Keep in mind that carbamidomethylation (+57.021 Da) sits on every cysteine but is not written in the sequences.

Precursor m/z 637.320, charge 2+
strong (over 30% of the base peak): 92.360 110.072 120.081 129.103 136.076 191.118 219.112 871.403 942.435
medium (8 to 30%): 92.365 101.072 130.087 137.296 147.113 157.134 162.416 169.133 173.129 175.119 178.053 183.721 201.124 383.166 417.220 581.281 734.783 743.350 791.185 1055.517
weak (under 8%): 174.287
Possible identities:
- AFLAGAYYGQGR	almost certain
Calculated monoisotopic mass: 1272.6251 Da; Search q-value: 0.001; Neutral mass: 1272.625 Da; Residues the ladder does not order: A1-F2, G5-A6, G9-G11
Labelled peaks: 120.081 = imm. F; 191.118 = a2; 219.112 = b2; 136.076 = imm. Y; 871.403 = y8; 942.435 = y9; 743.350 = y6; 101.072 = imm. Q; 175.119 = y1; 417.220 = y4; 1055.517 = y10

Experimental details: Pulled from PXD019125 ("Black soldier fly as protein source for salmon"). Derived from Salmo salar. Skin mucus soluble protein (20 µg in PBS, pH 8 with ammonium bicarbonate) digested with trypsin overnight; nanoLC (Ultimate 3000) coupled to Q Exactive LC-MS/MS; MaxQuant label-free (MaxLFQ) quantification against salmon proteome. Recorded for this sample: material: skin mucus; time: 7 weeks of feeding. Digestion was done with trypsin. Spectra were acquired by HCD fragmentation; the instrument was Q Exactive.